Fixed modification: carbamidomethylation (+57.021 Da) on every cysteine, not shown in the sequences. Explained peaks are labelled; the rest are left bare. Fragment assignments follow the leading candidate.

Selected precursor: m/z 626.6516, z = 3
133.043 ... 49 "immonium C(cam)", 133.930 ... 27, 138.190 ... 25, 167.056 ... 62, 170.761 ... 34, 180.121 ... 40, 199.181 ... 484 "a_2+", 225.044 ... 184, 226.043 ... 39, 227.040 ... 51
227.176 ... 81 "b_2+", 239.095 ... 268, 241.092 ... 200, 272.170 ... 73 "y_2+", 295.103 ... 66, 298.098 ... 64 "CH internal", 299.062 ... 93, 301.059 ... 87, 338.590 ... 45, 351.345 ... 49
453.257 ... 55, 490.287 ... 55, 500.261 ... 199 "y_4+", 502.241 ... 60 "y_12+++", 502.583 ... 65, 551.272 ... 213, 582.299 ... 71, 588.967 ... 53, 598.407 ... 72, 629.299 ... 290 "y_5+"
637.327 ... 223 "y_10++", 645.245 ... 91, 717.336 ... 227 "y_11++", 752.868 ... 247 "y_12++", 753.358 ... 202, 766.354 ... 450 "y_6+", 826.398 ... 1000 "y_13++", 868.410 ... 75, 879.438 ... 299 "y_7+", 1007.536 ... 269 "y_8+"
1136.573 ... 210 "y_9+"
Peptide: LIFACHEKLHENNPR
Confidence in the match: 0.99
Modified residues: only the fixed ones
Intensity explained: 66%
Bond coverage: 11 of 14
Protein match: Protein S100-A9 (S100a9, P31725)
Location: 87-101
Protein's organism: Mus musculus
Precursor neutral mass: 1876.933 Da

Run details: The sample is from Mus musculus. Sample details: material: plasma-derived exosomes; treatment: macrophage depletion. The proteins had been digested by trypsin. Instrument | Q Exactive.